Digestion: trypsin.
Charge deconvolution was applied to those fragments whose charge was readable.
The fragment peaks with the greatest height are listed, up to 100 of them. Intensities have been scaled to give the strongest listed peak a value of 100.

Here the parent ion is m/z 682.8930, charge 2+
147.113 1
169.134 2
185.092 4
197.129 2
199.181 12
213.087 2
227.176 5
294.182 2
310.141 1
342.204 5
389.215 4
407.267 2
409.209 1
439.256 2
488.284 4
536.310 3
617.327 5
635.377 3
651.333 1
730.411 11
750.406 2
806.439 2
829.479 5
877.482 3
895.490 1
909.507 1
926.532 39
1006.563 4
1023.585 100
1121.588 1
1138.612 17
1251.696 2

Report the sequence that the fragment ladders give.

The precursor at m/z 682.8930 with charge 2+ has a neutral mass of 1363.771 Da.

y ladder, starting at 19.018 for water plus a proton, read from the C-terminus:
y1 147.113: +128.095 = K
y ion 389.215: +242.102 = possibly N + Q
y ion 488.284: +99.069 = V
y ion 617.327: +129.043 = E
y ion 730.411: +113.084 = L/I
y ion 829.479: +99.068 = V
y ion 926.532: +97.053 = P
y ion 1023.585: +97.053 = P
y ion 1138.612: +115.027 = D
y ion 1251.696: +113.084 = L/I
Gap between the last y ion and the whole peptide (MH+): 113.08 = L/I

b series from the N-terminal end, starting value H+ (1.007):
b2 227.176: +226.169 = tentatively L/I + L/I
b3 342.204: +115.028 = D
b4 439.256: +97.052 = P
b5 536.310: +97.054 = P
b6 635.377: +99.067 = V

Partial sequence: LLDPPVLEV<242.102>K. Mass does not tell L from I, so L stands for either.

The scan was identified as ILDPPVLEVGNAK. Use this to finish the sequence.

242.102 = GNA (calculated 242.102)
Its calculated mass is 1363.771 Da, and the precursor gives 1363.771.

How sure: 99%
Peak assignments: 147.113 y1, 169.134 internal-PV-CO, 185.092 internal-DP-CO, 197.129 internal-PV, 199.181 a2, 213.087 internal-DP, 227.176 b2, 294.182 internal-PPV, 310.141 internal-DPP, 342.204 b3, 389.215 y4, 407.267 internal-PPVL, 409.209 internal-DPPV, 439.256 b4, 488.284 y5, 536.310 b5, 617.327 y6, 635.377 b6, 730.411 y7, 829.479 y8, 909.507 y9-NH3, 926.532 y9, 1006.563 y10-NH3, 1023.585 y10, 1121.588 y11-NH3, 1138.612 y11, 1251.696 y12